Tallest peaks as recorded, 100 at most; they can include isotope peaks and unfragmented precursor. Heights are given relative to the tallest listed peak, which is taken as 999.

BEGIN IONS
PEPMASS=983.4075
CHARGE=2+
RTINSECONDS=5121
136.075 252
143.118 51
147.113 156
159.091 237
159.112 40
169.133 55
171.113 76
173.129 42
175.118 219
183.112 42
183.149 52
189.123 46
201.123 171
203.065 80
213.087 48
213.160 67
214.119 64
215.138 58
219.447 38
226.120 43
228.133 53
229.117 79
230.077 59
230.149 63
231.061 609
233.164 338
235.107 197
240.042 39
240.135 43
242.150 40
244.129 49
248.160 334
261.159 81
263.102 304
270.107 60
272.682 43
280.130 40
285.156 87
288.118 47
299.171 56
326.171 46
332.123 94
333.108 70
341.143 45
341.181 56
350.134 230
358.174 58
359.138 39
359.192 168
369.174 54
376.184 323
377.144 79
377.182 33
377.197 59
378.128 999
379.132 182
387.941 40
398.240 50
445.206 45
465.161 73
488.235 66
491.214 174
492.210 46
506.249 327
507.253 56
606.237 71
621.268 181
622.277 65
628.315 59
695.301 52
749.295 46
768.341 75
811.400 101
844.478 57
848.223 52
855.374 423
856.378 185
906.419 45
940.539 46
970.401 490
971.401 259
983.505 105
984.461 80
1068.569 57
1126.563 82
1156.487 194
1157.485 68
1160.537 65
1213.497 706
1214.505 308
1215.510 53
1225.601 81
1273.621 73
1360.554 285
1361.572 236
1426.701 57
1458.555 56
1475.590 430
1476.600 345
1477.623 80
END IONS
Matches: {"N(+0.98)DFIDFGWDSFDEETK": "98%"}
Calculated monoisotopic mass: 1964.7952 Da; Error: +2.7 ppm; Backbone bonds with an ion: 14 of 15
Labelled peaks:
147.113: y1
248.160: y2
377.197: y3
506.249: y4
621.268: y5
768.341: y6
855.374: y7
970.401: y8
1156.487: y9
1213.497: y10
1360.554: y11
1475.590: y12
231.061: b2
378.128: b3
491.214: b4
606.237: b5
230.149: y2-H2O
359.192: y3-H2O
488.235: y4-H2O
1458.555: y12-NH3
203.065: a2
350.134: a3
201.123: int(ID-CO)
229.117: int(ID)
233.164: int(FI-CO)
235.107: int(SF)
261.159: int(FI)
263.102: int(DF)
376.184: int(DFI)
465.161: int(DSFD)
159.091: imm W
379.132: b3 13C
507.253: y4 13C
622.277: y5 13C
856.378: y7 13C
971.401: y8 13C
1157.485: y9 13C
1214.505: y10 13C
1215.510: y10 13C2
1476.600: y12 13C

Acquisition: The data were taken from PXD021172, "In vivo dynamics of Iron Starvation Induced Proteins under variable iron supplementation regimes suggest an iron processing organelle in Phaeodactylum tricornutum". Origin (species): Phaeodactylum tricornutum. For digestion, trypsin was used. Run on Q Exactive Plus.